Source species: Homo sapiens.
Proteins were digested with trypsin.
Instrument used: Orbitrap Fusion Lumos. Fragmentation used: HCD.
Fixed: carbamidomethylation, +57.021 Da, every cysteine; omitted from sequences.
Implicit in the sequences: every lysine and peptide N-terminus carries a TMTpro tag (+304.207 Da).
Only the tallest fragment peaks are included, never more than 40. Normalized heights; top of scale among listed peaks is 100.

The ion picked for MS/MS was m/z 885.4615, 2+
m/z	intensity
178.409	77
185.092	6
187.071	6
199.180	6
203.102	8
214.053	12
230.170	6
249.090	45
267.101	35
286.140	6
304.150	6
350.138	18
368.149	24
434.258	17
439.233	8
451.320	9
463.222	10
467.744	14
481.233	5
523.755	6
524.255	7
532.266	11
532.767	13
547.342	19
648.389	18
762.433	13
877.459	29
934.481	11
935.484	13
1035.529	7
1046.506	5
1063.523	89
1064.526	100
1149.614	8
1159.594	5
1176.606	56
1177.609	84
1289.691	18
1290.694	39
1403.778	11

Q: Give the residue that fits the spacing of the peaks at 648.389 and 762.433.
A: It works out to 114.044, which fits asparagine (N) (residue mass 114.043).

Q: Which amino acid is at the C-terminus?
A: That is threonine (T).

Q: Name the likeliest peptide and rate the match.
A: ELTNDGELILTM[+15.9949]T
Chance of being right: 99%

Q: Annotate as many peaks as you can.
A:
  187.071 internal GE
  203.102 y(2)-CH4SO
  249.090 y(2)-H2O
  267.101 y(2)
  304.150 y(3)-CH4SO
  350.138 y(3)-H2O
  368.149 y(3)
  434.258 b(1)
  463.222 y(4)-H2O
  481.233 y(4)
  547.342 b(2)
  648.389 b(3)
  762.433 b(4)
  877.459 b(5)
  934.481 b(6)
  935.484 b(6) M+1
  1035.529 a(7)
  1046.506 b(7)-NH3
  1063.523 b(7)
  1064.526 b(7) M+1
  1176.606 b(8)
  1289.691 b(9)

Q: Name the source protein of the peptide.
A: Cellular retinoic acid-binding protein 2 (CRABP2, P29373), residues 113 to 125.